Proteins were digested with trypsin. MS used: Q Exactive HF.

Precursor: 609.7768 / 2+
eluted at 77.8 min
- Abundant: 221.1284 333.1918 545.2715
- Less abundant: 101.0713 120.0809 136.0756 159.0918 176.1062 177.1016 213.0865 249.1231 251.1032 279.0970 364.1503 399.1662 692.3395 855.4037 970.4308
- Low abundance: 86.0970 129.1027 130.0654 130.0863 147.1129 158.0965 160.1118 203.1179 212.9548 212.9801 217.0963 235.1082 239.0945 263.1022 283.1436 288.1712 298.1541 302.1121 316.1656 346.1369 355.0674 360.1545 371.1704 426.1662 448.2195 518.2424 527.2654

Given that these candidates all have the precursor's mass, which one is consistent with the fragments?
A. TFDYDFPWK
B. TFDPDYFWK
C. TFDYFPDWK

Option C.

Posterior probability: 99%
Peaks accounted for: y1+ (147.1129) | y2+ (333.1918) | y3+ (448.2195) | y4+ (545.2715) | y5+ (692.3395) | y6+ (855.4037) | y7+ (970.4308) | b2+ (249.1231) | b3+ (364.1503) | y1-H2O+ (129.1027) | y1-NH3+ (130.0863) | y2-NH3+ (316.1656) | y4-H2O+ (527.2654) | b3-H2O+ (346.1369) | a2+ (221.1284) | PD internal (213.0865) | FD-CO internal (235.1082) | DY-CO internal (251.1032) | FD internal (263.1022) | DY internal (279.0970) | DW internal (302.1121) | FPD internal (360.1545) | PDW internal (399.1662) | FDY internal (426.1662) | Imm-F (120.0809) | Imm-Y (136.0756) | Imm-W (159.0918)